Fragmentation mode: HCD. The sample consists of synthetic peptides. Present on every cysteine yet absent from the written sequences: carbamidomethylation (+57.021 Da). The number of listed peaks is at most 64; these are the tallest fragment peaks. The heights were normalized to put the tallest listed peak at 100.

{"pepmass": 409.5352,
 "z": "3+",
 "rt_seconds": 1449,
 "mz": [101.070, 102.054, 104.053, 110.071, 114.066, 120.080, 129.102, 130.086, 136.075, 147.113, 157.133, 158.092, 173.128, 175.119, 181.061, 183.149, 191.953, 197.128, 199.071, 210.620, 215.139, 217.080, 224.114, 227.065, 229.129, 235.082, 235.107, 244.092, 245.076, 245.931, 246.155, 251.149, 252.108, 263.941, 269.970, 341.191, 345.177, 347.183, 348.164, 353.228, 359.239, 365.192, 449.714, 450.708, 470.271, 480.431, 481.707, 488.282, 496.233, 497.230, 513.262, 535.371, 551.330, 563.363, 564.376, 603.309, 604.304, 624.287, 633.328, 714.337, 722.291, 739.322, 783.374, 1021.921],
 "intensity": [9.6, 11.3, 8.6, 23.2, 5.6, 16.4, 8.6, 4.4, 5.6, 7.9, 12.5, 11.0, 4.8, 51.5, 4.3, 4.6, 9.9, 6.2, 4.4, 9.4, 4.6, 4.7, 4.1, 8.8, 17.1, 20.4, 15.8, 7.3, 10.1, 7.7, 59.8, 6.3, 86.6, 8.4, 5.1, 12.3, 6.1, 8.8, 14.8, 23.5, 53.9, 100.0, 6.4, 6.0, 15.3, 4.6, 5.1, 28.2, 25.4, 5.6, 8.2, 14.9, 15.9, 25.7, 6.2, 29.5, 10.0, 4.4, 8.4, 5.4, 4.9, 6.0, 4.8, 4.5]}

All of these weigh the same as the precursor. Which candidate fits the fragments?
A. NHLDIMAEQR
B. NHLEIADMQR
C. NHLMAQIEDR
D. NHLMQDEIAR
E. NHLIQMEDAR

Selected: D, NHLMQDEIAR. Matches (b and y ions) = 3 for A, 3 for B, 5 for C, 10 for D and 4 for E.

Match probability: 99%
Identified fragments:
  175.119 y1 +R
  246.155 y2 +A
  359.239 y3 +I
  488.282 y4 +E
  603.309 y5 +D
  252.108 b2 +NH
  365.192 b3 +L
  496.233 b4 +M
  624.287 b5 +Q
  739.322 b6 +D
  158.092 y1-NH3
  229.129 y2-NH3
  470.271 y4-H2O
  714.337 y6-NH3
  235.082 b2-NH3
  347.183 b3-H2O
  348.164 b3-NH3
  722.291 b6-NH3
  224.114 a2
  217.080 DE-CO internal
  227.065 DE-H2O internal
  244.092 QD internal
  245.076 DE internal
  251.149 HL internal
  101.070 immonium Q
  102.054 immonium E
  104.053 immonium M
  110.071 immonium H